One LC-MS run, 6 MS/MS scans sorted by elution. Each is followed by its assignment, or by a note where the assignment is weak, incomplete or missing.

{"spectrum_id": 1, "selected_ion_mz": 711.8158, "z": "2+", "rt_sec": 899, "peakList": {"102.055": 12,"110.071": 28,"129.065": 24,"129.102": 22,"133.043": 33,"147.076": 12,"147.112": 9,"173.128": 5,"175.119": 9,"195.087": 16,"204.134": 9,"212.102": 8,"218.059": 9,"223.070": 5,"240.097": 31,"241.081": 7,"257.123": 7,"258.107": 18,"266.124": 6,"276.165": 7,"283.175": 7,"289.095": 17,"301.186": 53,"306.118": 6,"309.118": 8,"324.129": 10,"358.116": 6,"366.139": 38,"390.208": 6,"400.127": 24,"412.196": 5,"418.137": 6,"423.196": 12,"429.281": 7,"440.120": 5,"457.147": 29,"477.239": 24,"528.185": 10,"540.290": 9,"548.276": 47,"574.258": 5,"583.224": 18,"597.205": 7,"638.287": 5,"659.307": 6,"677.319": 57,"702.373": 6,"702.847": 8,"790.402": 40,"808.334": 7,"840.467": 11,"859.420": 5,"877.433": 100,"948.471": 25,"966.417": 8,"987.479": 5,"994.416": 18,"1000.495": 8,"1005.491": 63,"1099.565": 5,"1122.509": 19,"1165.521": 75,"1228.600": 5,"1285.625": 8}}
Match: EQC(+57.02)GASLEASNTR (0.99)
Chemical formula: C54H91N19O24S
Mass error: -2.4 ppm
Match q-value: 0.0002
Fragment assignments: 175.119 y1 | 276.165 y2 | 390.208 y3 | 477.239 y4 | 548.276 y5 | 677.319 y6 | 790.402 y7 | 877.433 y8 | 948.471 y9 | 1005.491 y10 | 1165.521 y11 | 258.107 b2 | 418.137 b3 | 659.307 y6-H2O | 859.420 y8-H2O | 987.479 y10-H2O | 574.258 y11-H2O^2+ | 638.287 y12-H2O^2+ | 240.097 b2-H2O | 241.081 b2-NH3 | 400.127 b3-H2O | 457.147 b4-H2O | 528.185 b5-H2O | 102.055 a1 | 129.065 int(GA) | 218.059 int(C(+57.02)G) | 289.095 int(QC(+57.02)) | 133.043 imm. C(cam)

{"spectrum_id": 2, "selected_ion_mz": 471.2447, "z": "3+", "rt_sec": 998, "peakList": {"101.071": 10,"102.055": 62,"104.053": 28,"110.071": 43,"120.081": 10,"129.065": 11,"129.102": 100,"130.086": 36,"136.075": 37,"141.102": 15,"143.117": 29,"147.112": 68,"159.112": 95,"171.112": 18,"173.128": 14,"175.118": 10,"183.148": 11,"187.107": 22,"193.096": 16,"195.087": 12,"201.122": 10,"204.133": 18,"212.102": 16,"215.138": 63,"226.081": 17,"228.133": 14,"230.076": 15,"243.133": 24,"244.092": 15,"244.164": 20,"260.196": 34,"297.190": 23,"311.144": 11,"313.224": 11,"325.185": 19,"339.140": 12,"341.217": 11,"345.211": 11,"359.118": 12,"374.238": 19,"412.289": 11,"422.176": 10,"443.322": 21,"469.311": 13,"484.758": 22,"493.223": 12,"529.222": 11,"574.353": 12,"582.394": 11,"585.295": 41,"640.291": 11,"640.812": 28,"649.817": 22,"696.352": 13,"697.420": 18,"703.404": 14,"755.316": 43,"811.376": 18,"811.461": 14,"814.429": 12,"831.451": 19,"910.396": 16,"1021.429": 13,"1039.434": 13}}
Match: IEGSGHQESLNIK (0.99)
Chemical formula: C59H98N18O22
Mass error: +1.4 ppm
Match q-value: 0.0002
Protein: Src substrate cortactin-like (LOC116293864, A0A6P8HNF6)
Fragment assignments: 147.112 y1 | 260.196 y2 | 374.238 y3 | 244.164 y4^2+ | 574.353 y5 | 831.451 y7 | 484.758 y8^2+ | 585.295 y11^2+ | 649.817 y12^2+ | 243.133 b2 | 129.102 y1-H2O | 130.086 y1-NH3 | 469.311 y4-H2O | 814.429 y7-NH3 | 640.812 y12-H2O^2+ | 215.138 a2 | 339.140 int(GSGH) | 341.217 int(LNI) | 101.071 imm. Q | 102.055 imm. E | 110.071 imm. H

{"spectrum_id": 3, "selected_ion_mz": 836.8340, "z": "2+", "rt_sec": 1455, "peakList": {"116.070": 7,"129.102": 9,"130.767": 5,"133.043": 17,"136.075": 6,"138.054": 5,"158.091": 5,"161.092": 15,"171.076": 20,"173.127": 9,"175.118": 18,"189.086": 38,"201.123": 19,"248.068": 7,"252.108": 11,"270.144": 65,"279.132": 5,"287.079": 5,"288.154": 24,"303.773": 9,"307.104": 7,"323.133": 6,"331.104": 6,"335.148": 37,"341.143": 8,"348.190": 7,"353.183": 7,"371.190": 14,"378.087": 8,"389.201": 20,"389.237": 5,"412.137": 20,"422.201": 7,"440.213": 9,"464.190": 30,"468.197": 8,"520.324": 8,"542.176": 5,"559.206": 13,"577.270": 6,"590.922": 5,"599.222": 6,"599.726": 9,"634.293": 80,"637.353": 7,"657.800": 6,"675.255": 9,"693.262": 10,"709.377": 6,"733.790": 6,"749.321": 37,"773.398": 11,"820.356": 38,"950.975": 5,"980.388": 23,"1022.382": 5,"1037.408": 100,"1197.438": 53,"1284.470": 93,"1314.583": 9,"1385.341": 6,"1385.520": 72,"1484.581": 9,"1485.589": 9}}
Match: TSVTSC(+57.02)GC(+57.02)ADGLEC(+57.02)R (0.90)
Chemical formula: C62H105N21O27S3
Mass error: -7.0 ppm
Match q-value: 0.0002
Protein: Uncharacterized protein LOC116303313 (LOC116303313, A0A6P8IQZ6)
Fragment assignments: 175.118 y1 | 335.148 y2 | 464.190 y3 | 577.270 y4 | 634.293 y5 | 749.321 y6 | 820.356 y7 | 980.388 y8 | 1037.408 y9 | 1197.438 y10 | 599.222 y10^2+ | 1284.470 y11 | 1385.520 y12 | 693.262 y12^2+ | 1484.581 y13 | 189.086 b2 | 288.154 b3 | 389.201 b4 | 158.091 y1-NH3 | 733.790 y13-H2O^2+ | 171.076 b2-H2O | 270.144 b3-H2O | 371.190 b4-H2O | 161.092 a2 | 173.127 int(VT-CO) | 201.123 int(VT) | 248.068 int(SC(+57.02)) | 378.087 int(C(+57.02)GC(+57.02)) | 133.043 imm. C(cam) | 599.726 y10^2+ isotope | 1485.589 y13 isotope

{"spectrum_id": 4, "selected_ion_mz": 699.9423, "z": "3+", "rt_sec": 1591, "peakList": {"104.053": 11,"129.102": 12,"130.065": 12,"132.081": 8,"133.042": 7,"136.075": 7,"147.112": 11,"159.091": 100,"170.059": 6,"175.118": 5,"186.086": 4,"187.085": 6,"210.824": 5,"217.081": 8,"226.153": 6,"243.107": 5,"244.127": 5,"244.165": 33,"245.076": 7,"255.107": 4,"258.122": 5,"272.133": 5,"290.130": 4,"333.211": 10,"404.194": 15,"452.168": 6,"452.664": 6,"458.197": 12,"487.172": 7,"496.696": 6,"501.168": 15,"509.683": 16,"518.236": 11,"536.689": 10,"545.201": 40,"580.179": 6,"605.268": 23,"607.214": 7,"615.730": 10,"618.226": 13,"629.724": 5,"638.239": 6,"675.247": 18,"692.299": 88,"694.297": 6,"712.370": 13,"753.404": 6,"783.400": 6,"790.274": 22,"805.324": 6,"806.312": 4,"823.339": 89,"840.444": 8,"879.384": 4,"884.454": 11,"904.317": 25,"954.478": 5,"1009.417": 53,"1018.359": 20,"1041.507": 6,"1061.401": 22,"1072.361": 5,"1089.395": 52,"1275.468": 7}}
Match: DRGEC(+57.02)GN(+0.98)NNAWMSSNC(+57.02)PK (0.95)
Chemical formula: C81H124N28O32S3
Mass error: -2.3 ppm
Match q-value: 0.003
Protein: Metalloendopeptidase (LOC116290089, A0A6P8HBG8)
Fragment assignments: 147.112 y1 | 244.165 y2 | 404.194 y3 | 518.236 y4 | 605.268 y5 | 692.299 y6 | 823.339 y7 | 1009.417 y8 | 272.133 b2 | 458.197 b4 | 618.226 b5 | 675.247 b6 | 790.274 b7 | 904.317 b8 | 452.664 b8^2+ | 1018.359 b9 | 509.683 b9^2+ | 1089.395 b10 | 545.201 b10^2+ | 1275.468 b11 | 638.239 b11^2+ | 129.102 y1-H2O | 226.153 y2-H2O | 805.324 y7-H2O | 806.312 y7-NH3 | 496.696 y8-NH3^2+ | 255.107 b2-NH3 | 501.168 b9-NH3^2+ | 1072.361 b10-NH3 | 536.689 b10-NH3^2+ | 629.724 b11-NH3^2+ | 1061.401 a10 | 186.086 int(NA) | 258.122 int(AW) | 104.053 imm. M | 133.042 imm. C(cam) | 159.091 imm. W

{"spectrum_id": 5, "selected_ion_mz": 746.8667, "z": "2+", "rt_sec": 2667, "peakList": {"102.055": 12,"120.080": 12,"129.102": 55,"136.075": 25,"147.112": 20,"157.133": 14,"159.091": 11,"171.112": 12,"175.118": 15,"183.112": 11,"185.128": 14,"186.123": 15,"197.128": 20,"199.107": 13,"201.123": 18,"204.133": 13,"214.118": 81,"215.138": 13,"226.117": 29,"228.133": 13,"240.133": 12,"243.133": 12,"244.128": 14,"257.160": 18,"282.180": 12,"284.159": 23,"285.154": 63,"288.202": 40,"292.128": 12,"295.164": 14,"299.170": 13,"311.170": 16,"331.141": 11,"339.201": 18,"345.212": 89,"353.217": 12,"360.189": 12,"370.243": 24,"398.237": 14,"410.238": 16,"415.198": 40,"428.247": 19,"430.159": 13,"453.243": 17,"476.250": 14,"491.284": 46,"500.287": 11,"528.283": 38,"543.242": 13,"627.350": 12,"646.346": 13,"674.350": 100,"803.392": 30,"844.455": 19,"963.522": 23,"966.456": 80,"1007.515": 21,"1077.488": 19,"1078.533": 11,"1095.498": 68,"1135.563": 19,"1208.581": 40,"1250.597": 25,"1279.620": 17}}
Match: GGVALEYEPTMPTK (0.90)
Chemical formula: C66H105N15O22S
Mass error: -6.1 ppm
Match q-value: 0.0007
Protein: Dynein intermediate chain 3, ciliary-like (LOC116288714, A0A6P8HFM6)
Fragment assignments: 147.112 y1 | 345.212 y3 | 476.250 y4 | 674.350 y6 | 803.392 y7 | 966.456 y8 | 1095.498 y9 | 1208.581 y10 | 1279.620 y11 | 214.118 b3 | 285.154 b4 | 398.237 b5 | 129.102 y1-H2O | 1077.488 y9-H2O | 186.123 a3 | 257.160 a4 | 370.243 a5 | 157.133 int(AL-CO) | 171.112 int(VA) | 185.128 int(AL) | 199.107 int(PT) | 215.138 int(LE-CO) | 228.133 int(GVA) | 243.133 int(LE) | 102.055 imm. E | 136.075 imm. Y

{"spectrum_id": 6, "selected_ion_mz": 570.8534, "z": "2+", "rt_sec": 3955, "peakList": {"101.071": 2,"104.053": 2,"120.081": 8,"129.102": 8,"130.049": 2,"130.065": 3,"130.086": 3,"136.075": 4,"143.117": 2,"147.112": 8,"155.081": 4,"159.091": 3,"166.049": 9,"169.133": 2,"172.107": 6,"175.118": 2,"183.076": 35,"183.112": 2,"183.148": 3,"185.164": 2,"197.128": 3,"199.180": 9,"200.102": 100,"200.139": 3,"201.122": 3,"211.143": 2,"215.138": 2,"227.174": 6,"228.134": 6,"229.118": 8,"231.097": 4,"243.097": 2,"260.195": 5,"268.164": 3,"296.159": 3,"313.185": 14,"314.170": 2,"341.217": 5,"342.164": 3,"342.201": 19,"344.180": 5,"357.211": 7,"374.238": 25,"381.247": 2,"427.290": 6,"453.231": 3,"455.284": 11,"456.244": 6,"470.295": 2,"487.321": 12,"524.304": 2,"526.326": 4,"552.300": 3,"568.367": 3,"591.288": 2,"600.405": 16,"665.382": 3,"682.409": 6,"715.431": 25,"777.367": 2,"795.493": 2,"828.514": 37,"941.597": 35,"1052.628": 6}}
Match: QAIVENILKI (0.20); else QAIVEINLKI (0.05); else anything else (0.75)
Fragment assignments (top candidate): 260.195 y2 | 600.405 y5 | 828.514 y7 | 941.597 y8 | 200.102 b2 | 313.185 b3 | 183.076 b2-NH3 | 296.159 b3-NH3 | 101.071 a1 | 172.107 a2 | 199.180 int(IL-CO) | 200.139 int(NI-CO) | 201.122 int(VE-CO) | 227.174 int(IL) | 228.134 int(NI) | 229.118 int(VE) | 341.217 int(NIL) | 342.201 int(IVE) | 456.244 int(IVEN)

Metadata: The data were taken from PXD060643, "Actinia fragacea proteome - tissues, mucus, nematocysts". Origin (species): Actinia fragacea. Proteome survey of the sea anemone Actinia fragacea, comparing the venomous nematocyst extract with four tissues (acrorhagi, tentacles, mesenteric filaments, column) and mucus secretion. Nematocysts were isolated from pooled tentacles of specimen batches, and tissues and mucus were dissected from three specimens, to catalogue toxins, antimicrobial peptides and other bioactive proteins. Conditions of this sample: extract: SDT buffer protein extract, trypsin digest. Peptides were produced with trypsin as the protease. Instrument | Q Exactive HF.